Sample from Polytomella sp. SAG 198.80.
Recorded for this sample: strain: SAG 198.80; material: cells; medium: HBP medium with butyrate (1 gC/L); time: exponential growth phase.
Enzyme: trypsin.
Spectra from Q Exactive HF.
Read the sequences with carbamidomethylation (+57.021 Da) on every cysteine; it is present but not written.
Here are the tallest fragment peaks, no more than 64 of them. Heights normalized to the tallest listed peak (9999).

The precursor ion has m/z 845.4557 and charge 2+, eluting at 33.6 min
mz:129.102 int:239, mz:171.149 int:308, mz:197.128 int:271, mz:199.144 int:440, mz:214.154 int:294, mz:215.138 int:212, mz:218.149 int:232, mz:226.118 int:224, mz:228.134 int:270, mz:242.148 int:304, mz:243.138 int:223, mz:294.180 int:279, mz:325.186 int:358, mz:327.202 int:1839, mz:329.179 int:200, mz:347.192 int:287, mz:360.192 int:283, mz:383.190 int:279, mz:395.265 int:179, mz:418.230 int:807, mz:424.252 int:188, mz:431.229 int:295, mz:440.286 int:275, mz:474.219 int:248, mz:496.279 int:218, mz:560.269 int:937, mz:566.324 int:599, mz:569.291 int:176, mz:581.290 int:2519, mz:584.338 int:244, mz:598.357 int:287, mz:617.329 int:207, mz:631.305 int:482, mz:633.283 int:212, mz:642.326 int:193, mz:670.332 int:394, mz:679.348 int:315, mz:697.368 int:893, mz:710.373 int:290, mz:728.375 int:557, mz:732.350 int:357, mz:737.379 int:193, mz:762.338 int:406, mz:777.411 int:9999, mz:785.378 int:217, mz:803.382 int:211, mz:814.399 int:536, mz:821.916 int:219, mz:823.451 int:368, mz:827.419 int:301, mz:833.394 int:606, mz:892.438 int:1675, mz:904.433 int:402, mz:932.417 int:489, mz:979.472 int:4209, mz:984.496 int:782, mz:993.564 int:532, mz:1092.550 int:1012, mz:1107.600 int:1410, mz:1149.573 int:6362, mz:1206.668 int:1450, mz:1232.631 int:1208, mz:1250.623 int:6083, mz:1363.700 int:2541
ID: VVQLTGLSDPVYAEAK (99%)
PTMs: none
Precursor error: -1.0 ppm
Cleavages seen: 12 of 15
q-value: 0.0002
Observed mass: 1688.897 Da
What each peak is:
  218.15 y2 +AK
  347.19 y3 +E
  418.23 y4 +A
  581.29 y5 +Y
  777.41 y7 +PV
  892.44 y8 +D
  979.47 y9 +S
  1092.55 y10 +L
  1149.57 y11 +G
  1250.62 y12 +T
  1363.70 y13 +L
  199.14 b2 +VV
  327.20 b3 +Q
  440.29 b4 +L
  598.36 b6 +TG
  129.10 y1-H2O
  329.18 y3-H2O
  737.38 y14-H2O^2
  171.15 a2
  197.13 internal PV
  214.15 internal QL-CO
  215.14 internal LT
  228.13 internal VQ
  242.15 internal QL
  360.19 internal PVY
  431.23 internal PVYA
  560.27 internal PVYAE
  631.31 internal PVYAEA